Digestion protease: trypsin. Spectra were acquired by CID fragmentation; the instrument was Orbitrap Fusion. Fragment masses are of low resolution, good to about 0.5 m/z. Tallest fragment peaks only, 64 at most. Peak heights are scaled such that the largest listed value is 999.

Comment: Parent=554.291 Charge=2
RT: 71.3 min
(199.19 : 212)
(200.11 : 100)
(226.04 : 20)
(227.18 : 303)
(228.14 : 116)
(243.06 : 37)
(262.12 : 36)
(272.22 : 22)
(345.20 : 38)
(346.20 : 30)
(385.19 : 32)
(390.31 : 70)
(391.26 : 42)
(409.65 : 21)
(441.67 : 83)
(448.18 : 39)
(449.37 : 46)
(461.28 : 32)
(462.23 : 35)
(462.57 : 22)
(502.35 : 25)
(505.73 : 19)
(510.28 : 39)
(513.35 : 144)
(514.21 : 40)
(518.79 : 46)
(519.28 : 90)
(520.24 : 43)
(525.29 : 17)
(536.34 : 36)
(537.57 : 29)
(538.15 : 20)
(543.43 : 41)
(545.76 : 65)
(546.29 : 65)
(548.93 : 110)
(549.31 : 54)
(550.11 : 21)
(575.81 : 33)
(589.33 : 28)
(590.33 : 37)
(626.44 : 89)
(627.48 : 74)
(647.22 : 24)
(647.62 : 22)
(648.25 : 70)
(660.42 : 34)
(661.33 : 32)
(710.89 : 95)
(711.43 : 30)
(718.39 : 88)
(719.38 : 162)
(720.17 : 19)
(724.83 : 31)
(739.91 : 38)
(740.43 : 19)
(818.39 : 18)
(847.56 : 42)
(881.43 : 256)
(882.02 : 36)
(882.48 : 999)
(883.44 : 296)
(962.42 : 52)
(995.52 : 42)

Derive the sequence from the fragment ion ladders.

The precursor at m/z 554.291, charge 2+, has a neutral mass of 1106.567 Da.

The y series is read from the C-terminus and starts from water plus a proton (19.018):
y2 262.12: +243.10 = a gap that may be D + K/Q, or E + N, or G + W, or R + S (this step gives no order)
y3 448.18: +186.06 = W
y4 519.28: +71.10 = A
y6 718.39: +199.11 = a gap that may be A + K/Q (this step gives no order)
y7 881.43: +163.04 = Y
Remainder from the last y ion to MH+: 226.14 = a gap that may be E + P, or L/I + L/I (this step gives no order)

Reading from the N-terminal end, the b series starts at a proton (1.007):
b2 227.18: +226.17 = a gap that may be E + P, or L/I + L/I (this step gives no order)
b3 390.31: +163.13 = Y
b4 461.28: +70.97 = A
b5 589.33: +128.05 = K/Q
b6 660.42: +71.09 = A
Remainder from the last b ion to MH+ minus water: 429.14 = an unassigned stretch

So far the sequence reads {226.17}YA(K/Q)AW{243.10}, with masses in place of the unread parts.

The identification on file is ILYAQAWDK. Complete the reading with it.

Gap 226.17 -> IL (226.168)
Gap 243.10 -> DK (243.122)
Calculated mass 1106.576 Da; observed 1106.567 Da.

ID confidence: firm
Explained peaks: 199.19 is a2 | 227.18 is b2 | 262.12 is y2 | 390.31 is b3 | 441.67 is y7++ | 448.18 is y3 | 461.28 is b4 | 502.35 is y4-NH3 | 519.28 is y4 | 589.33 is b5 | 660.42 is b6 | 718.39 is y6 | 881.43 is y7